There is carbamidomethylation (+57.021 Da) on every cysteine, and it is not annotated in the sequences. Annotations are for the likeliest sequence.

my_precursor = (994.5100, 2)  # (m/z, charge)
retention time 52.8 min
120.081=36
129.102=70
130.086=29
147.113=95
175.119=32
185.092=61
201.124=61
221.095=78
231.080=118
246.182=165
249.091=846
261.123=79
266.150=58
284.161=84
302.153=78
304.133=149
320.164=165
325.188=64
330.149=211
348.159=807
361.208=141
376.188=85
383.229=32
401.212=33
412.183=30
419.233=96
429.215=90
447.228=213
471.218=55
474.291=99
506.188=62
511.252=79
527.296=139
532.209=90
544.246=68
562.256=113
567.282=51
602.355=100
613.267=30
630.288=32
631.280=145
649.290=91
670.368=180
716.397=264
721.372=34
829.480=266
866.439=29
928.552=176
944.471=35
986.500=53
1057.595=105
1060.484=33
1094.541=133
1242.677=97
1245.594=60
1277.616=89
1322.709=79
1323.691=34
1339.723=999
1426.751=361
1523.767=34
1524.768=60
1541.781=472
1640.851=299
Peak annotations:
147.113	y_1
246.182	y_2
361.208	y_3
474.291	y_4
602.355	y_5
716.397	y_6
829.480	y_7
928.552	y_8
1057.595	y_9
1242.677	y_11
1339.723	y_12
670.368	y_12 2+
1426.751	y_13
1541.781	y_14
1640.851	y_15
249.091	b_2
348.159	b_3
447.228	b_4
562.256	b_5
649.290	b_6
129.102	y_1-H2O
130.086	y_1-NH3
1322.709	y_12-NH3
1523.767	y_14-H2O
1524.768	y_14-NH3
185.092	b_2-CH4SO
231.080	b_2-H2O
284.161	b_3-CH4SO
330.149	b_3-H2O
383.229	b_4-CH4SO
429.215	b_4-H2O
544.246	b_5-H2O
631.280	b_6-H2O
221.095	a_2
320.164	a_3
419.233	a_4
201.124	int. TV
412.183	int. PGQE
471.218	int. NQLD
511.252	int. PGQEV
Potential peptides: {"M(+15.99)TVVDSPGQEVLNQLDVK": "99%"}
Formula: C84H142N22O31S
Calculated monoisotopic mass: 1986.9932 Da
Error: +6.2 ppm
Intensity explained: 83%
Bonds covered: 15 of 17
Protein match: General transcription factor 3C polypeptide 2 (GTF3C2, Q8WUA4)
Position in protein: 20-37

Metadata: Sample: Homo sapiens. Fragmentation used: HCD.